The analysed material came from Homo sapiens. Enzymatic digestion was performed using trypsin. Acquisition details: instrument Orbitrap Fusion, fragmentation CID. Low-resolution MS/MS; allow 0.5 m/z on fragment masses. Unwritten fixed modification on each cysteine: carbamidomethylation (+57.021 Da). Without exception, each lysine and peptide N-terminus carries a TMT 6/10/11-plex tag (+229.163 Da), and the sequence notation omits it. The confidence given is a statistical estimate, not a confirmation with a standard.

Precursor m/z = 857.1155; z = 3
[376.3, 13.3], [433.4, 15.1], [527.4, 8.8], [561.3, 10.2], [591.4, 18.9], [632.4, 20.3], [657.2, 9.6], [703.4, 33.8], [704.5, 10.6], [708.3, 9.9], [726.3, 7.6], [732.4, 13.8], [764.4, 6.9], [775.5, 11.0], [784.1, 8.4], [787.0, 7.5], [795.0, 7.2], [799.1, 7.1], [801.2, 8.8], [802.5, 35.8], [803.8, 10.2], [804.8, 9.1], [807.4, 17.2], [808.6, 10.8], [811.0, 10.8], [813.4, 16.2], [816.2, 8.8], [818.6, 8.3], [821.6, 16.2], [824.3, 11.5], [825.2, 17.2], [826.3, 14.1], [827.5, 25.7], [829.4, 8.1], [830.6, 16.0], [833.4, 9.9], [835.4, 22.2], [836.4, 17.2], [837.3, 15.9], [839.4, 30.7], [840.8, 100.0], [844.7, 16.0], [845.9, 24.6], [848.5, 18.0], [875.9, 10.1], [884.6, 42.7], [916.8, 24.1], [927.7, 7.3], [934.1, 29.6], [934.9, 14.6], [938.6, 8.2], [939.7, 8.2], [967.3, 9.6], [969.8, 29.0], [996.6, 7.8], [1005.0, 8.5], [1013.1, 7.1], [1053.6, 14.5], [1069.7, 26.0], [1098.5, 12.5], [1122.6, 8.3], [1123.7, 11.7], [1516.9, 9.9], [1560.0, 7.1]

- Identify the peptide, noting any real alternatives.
  SDIYVCMISFAHNVAAQGK
ID confidence: 99%

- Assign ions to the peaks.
  884.6 b13++, 802.5 y6, 703.4 y5, 934.1 b14++, 969.8 b15++, 1069.7 y17++, 827.5 b12++, 632.4 y4, 807.4 b5, 433.4 y2, 1053.6 y8, 376.3 y1, 1098.5 b7, 704.5 y5 13C, 561.3 y3, 708.3 b4, 527.4 y8++, 1005.0 b16++, 818.6 b12-H2O++, 1013.1 y16++

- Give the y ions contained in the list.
  y1, y2, y3, y4, y5, y6, y8, y16 and y17.

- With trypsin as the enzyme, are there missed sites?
  Count: 0.

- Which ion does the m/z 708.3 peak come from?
  At m/z 708.3: b4, corresponding to the first 4 residues (SDIY), charge 1+.